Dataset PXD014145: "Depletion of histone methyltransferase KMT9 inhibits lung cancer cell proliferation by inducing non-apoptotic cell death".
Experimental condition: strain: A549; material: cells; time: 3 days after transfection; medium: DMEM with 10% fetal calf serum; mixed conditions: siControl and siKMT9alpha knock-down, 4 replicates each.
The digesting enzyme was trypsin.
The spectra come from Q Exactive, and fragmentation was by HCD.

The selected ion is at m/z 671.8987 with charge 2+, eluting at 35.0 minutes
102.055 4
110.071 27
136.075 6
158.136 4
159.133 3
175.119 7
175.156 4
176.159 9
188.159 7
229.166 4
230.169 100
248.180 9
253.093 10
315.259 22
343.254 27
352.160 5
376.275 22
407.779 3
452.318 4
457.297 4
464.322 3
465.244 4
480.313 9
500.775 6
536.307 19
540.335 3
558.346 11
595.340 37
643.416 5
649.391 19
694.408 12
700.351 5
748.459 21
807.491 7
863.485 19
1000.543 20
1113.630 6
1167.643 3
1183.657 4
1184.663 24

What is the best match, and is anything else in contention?
(+229.16)-IHDVLC(+57.02)K(+229.16) (confident, 99%)

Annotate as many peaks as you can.
- tag ion, 230.169
- b3, 595.340
- Imm-H, 110.071
- b1, 343.254
- a1, 315.259
- y1, 376.275
- y4, 748.459
- y6, 1000.543
- y2, 536.307
- y5, 863.485
- y3, 649.391
- b4, 694.408
- int. HD, 253.093
- b2, 480.313
- b5, 807.491
- y6++, 500.775
- int. HDV, 352.160
- int. HDVL, 465.244
- a2, 452.318

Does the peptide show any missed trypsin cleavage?
There are none.

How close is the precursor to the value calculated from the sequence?
The mass error is -1.2 ppm, as the calculated m/z is 671.8995.

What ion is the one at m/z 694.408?
Ion: b4. m/z: 694.408. Corresponds to the first 4 residues (IHDV), charge 1+.

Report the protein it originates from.
Leucine-rich PPR motif-containing protein, mitochondrial (LRPPRC, P42704), residues 858 to 864.